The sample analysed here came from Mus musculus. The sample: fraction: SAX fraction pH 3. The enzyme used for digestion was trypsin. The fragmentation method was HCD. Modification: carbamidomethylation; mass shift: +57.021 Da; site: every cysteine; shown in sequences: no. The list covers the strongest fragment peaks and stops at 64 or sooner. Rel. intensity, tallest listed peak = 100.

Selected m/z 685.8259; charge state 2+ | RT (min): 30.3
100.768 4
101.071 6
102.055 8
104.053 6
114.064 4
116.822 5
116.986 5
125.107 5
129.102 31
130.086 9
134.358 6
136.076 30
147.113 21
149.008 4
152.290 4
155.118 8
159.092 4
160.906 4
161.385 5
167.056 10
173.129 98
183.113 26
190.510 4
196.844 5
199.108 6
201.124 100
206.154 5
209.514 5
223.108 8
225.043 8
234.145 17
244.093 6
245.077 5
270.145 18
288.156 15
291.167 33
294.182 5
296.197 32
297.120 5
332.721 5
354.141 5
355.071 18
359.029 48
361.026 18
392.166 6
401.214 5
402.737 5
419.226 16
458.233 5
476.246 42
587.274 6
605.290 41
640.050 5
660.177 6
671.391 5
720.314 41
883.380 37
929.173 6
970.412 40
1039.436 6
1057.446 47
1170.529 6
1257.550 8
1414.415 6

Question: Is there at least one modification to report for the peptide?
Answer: No, nothing to report.

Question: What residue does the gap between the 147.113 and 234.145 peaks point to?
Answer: Difference 87.032, in line with serine (S) (residue mass 87.032).

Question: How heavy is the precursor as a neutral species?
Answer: 1369.637 Da, the result of (m/z minus 1.00728) times 2.

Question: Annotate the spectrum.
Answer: immonium Q 101.071, immonium E 102.055, y_1-H2O 129.102, y_1-NH3 130.086, immonium Y 136.076, y_1 147.113, a_2 173.129, b_2-H2O 183.113, b_2 201.124, y_2 234.145, int DE 245.077, int SLS-H2O 270.145, int SLS 288.156, y_3 291.167, b_3-H2O 296.197, y_4-H2O 401.214, y_4 419.226, y_5-H2O 458.233, y_5 476.246, y_6-H2O 587.274, y_6 605.290, y_7 720.314, y_8 883.380, y_9 970.412, y_10-H2O 1039.436, y_10 1057.446, y_11 1170.529, y_12 1257.550

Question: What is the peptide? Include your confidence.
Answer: LSLSSYDEGQGSK
Certainty: 99%
Not ruled out: none